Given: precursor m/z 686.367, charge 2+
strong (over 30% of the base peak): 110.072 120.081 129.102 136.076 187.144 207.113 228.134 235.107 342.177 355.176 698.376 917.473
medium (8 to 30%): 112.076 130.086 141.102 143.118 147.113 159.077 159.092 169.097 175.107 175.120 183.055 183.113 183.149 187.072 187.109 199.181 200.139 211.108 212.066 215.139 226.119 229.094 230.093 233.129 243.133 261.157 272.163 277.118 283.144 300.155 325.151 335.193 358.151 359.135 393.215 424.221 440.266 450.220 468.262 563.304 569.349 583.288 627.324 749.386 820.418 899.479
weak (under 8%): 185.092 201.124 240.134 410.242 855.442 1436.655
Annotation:
129.10 → y1-H2O
130.09 → y1-NH3
147.11 → y1
159.09 → immonium W
200.14 → a2
211.11 → b2-NH3
228.13 → b2
325.15 → b3-NH3
335.19 → y3
342.18 → b3
355.18 → internal PAW
450.22 → y4
468.26 → internal LPAW
563.30 → y5
583.29 → internal PAWID
749.39 → y6
820.42 → y7
917.47 → y8
Best hit: INNLPAWIDSTK, 99%
Molecular formula: C62H98N16O19
Monoisotopic mass: 1370.7194 Da
Backbone bonds with an ion: 9 of 11
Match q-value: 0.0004
Measured neutral mass: 1370.719 Da
Order not shown by the fragments: I1-N2, S10-T11

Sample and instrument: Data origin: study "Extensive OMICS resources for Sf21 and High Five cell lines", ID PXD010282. The study's record names Spodoptera frugiperda and Trichoplusia ni. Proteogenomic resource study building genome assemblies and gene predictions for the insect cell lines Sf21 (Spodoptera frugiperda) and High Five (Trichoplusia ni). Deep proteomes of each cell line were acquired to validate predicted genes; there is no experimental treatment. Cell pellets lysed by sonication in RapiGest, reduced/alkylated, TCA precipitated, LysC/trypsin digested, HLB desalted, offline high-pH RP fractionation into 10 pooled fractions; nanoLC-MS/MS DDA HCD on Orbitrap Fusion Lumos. Sample details: strain: Sf21; material: cells; extract: tryptic peptides, high pH reversed-phase prefractionated; method: MaxQuant Andromeda peak list, HCD FTMS. Enzyme used for proteolysis: trypsin. Fragment peaks have been charge-reduced to 1+ wherever their charge could be determined.